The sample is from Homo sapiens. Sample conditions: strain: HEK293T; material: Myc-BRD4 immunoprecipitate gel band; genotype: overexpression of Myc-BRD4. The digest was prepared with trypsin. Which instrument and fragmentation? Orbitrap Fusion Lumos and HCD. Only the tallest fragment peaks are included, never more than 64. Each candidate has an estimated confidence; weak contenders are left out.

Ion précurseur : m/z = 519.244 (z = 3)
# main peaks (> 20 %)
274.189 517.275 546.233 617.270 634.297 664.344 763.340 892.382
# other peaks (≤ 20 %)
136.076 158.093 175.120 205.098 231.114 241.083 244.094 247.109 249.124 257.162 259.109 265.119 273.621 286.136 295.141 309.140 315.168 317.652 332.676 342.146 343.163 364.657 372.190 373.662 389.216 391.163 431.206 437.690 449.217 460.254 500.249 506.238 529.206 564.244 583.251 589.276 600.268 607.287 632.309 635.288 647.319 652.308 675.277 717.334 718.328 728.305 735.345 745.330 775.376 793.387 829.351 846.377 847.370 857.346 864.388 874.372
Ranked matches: {"EYRDAQEFGADVR": 0.99}
Mods: none
Chemical formula: C66H98N20O24
Protein: Bromodomain-containing protein 4 (BRD4, O60885)
Measured neutral mass: 1554.710 Da
Fragment matches:
175.120	y1
274.189	y2
389.216	y3
460.254	y4
517.275	y5
664.344	y6
332.676	y6^2
793.387	y7
632.309	y11^2
449.217	b3
564.244	b4
635.288	b5
763.340	b6
892.382	b7
158.093	y1-17
257.162	y2-17
372.190	y3-17
500.249	y5-17
647.319	y6-17
775.376	y7-18
431.206	b3-18
546.233	b4-18
273.621	b4-18^2
617.270	b5-18
309.140	b5-18^2
745.330	b6-18
373.662	b6-17^2
874.372	b7-18
437.690	b7-18^2
265.119	a2
607.287	a5
735.345	a6
864.388	a7
205.098	FG internal
244.094	GAD internal
343.163	GADV internal
391.163	FGAD internal
506.238	YRDA internal
136.076	immonium Y